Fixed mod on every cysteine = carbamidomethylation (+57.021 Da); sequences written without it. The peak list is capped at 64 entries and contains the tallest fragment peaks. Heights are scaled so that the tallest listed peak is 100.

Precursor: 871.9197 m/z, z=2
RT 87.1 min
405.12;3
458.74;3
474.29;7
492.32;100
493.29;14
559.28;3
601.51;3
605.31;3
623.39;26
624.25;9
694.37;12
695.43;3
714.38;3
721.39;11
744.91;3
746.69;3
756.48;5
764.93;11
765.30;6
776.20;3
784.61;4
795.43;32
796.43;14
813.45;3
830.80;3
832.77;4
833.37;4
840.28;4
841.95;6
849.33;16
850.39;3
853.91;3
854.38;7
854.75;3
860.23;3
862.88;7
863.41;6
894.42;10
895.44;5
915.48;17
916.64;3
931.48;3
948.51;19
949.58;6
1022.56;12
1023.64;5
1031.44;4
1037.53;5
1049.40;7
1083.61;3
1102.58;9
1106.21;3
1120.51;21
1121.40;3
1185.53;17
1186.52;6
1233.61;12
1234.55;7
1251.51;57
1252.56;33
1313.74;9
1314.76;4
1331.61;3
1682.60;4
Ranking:
* DVSQQYQVTAMPTFK (99%)
Modified residues: none | Monoisotopic mass: 1741.8345 Da | From protein: Thioredoxin domain-containing protein (AB1Y20_019199, A0AB34JUF4) | Residues: 191-205 | Taxon: Prymnesium parvum
Interpreted peaks: {"y4": 492.32, "b11": 1251.51, "b11 iso1": 1252.56, "y7": 795.43, "y5": 623.39, "b10": 1120.51, "b8": 948.51, "y10": 1185.53, "b7": 849.33, "y4 iso1": 493.29, "y7 iso1": 796.43, "b11-H2O": 1233.61, "y9": 1022.56, "y6": 694.37, "y13^2+": 764.93, "b6": 721.39, "y8": 894.42, "b10-H2O": 1102.58, "y5 iso1": 624.25, "y11": 1313.74, "b9": 1049.40, "y4-H2O": 474.29, "b8 iso1": 949.58, "y10 iso1": 1186.52, "y9 iso1": 1023.64, "y8 iso1": 895.44, "b9-H2O": 1031.44, "y11 iso1": 1314.76, "y5-H2O": 605.31, "y6 iso1": 695.43, "b12-NH3": 1331.61, "b7 iso1": 850.39, "b10 iso1": 1121.40, "b8-NH3": 931.48}

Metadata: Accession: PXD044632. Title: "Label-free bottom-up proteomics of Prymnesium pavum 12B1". The material is from Prymnesium parvum. The sample: strain: 12B1; material: lyophilized cell pellet; extract: tryptic peptides (urea/SDS lysate). Protein cleavage by trypsin. Mass spectrometer: Orbitrap Fusion. Fragmentation method: CID. The fragment scans are low resolution (about ±0.5 m/z).